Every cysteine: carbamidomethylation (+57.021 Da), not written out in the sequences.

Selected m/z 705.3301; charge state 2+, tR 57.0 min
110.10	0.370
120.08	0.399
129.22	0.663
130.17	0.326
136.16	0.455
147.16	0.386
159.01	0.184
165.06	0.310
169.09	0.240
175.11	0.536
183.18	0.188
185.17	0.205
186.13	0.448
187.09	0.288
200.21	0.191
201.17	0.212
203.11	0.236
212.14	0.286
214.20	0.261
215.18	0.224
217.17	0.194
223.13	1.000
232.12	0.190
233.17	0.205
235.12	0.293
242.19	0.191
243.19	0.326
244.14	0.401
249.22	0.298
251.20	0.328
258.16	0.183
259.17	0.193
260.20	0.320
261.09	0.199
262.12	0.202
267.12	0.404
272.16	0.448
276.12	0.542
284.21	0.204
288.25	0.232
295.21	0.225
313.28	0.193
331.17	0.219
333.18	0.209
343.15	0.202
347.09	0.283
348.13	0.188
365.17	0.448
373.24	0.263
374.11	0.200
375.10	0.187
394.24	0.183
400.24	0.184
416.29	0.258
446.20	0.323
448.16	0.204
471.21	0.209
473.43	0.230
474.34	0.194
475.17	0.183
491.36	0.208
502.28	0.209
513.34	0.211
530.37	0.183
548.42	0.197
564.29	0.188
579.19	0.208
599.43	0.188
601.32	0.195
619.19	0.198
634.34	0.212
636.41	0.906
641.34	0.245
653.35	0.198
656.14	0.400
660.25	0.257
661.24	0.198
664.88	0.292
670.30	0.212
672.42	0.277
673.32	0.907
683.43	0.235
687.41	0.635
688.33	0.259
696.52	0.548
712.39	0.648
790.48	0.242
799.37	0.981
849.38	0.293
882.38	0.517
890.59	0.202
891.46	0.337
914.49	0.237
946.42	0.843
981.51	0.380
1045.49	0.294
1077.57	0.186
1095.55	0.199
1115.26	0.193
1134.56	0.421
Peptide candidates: {"SYNVM(ox)YGYQLR": "almost certain, 99%"}
Chemical formula: C63H92N16O19S
Calculated monoisotopic mass: 1408.6445 Da
Intensity explained: 26%
From protein: Uncharacterized protein (SPN3US_0108, G5DEK1)
Position in protein: 67-77
Protein's organism: Salmonella phage
Precursor neutral mass: 1408.646 Da
Residues whose order the peaks leave open: S1-Y2
Ion assignments: imm Y 136.16, y1 175.11, a2 223.13, b2-H2O 233.17, b2 251.20, y2 288.25, b3-H2O 347.09, b3 365.17, y6^2+ 400.24, y3 416.29, b4-H2O 446.20, y4 579.19, y5 636.41, prec-H2O^2+ 696.52, y6 799.37, y7 946.42, y8 1045.49

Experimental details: Sampled organism(s): Salmonella phage SPN3US. Sample conditions: material: cells; medium: M9CA medium with glucose. The proteins were cleaved with trypsin. Data were collected on Orbitrap Fusion Lumos. Low-resolution MS/MS; allow 0.5 m/z on fragment masses.